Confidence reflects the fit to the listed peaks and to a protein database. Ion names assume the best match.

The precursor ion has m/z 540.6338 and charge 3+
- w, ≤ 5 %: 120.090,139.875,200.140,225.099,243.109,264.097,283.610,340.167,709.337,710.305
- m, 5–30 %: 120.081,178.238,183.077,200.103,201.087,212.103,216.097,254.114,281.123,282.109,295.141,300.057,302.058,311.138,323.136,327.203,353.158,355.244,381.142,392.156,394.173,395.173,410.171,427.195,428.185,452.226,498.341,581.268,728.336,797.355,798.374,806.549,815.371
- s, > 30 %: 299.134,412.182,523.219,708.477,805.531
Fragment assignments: 498.341 (y4), 708.477 (y6), 805.531 (y7), 225.099 (b2), 353.158 (b4), 452.226 (b5), 581.268 (b6), 728.336 (b7), 815.371 (b8), 797.355 (b8-H2O), 120.081 (imm F)
Call: SHGAVEFSPPLLIPR
Confidence: firm
Runners-up: -
Elemental formula: C75H118N20O20
Calculated mass: 1618.8831 Da
Share of listed intensity explained: 36%
Bonds covered: 8 of 14
Protein match: non-specific serine/threonine protein kinase (LOC113504773, A0A7E5WQI7)
Organism: Trichoplusia ni
Order taken from the database: S1-H2, G3-A4, P10-L11, L12-R15

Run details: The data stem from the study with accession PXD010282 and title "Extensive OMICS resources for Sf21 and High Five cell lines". Species listed for the study: Spodoptera frugiperda and Trichoplusia ni. Proteins were cut into peptides with trypsin. Where isotope peaks gave a fragment's charge, it was converted to its singly charged m/z.